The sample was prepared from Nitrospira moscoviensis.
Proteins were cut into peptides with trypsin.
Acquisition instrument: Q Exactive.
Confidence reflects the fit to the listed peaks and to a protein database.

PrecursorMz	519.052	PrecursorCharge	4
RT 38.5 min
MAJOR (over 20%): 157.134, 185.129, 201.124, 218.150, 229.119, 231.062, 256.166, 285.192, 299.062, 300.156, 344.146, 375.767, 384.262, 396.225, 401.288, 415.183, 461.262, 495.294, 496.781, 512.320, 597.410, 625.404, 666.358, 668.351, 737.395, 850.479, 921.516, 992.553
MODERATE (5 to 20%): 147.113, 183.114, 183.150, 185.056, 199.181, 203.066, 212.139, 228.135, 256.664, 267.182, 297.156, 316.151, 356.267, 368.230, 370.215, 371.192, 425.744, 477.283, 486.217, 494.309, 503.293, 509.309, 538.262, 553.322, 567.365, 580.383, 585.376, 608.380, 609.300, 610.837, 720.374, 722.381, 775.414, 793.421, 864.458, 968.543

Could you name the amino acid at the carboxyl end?
Lysine (K).

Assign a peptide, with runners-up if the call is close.
KGVVQILDDLAALAYREAK, 99%

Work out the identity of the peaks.
147.113	y1
157.134	internal LA-CO
185.129	internal LA
201.124	y2-NH3
203.066	internal DD-CO
218.150	y2
228.135	internal VQ
229.119	internal LD
231.062	internal DD
256.166	internal GVV
256.664	b5^2
267.182	b3-H2O
285.192	b3
300.156	internal DLA
344.146	internal LDD
356.267	a4
371.192	internal DLAA
384.262	b4
415.183	internal DDLA
425.744	y7^2
461.262	y8^2
494.309	b5-H2O
495.294	b5-NH3
496.781	y9^2
503.293	y4
512.320	b5
553.322	y10^2
597.410	a6
608.380	b6-NH3
610.837	y11^2
625.404	b6
666.358	y5
668.351	y12^2
720.374	y6-NH3
737.395	y6
850.479	y7
921.516	y8
968.543	b9
992.553	y9

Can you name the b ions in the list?
b3, b4, b5, b6 and b9.

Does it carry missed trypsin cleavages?
Number missed: 2, directly after K1 and R16.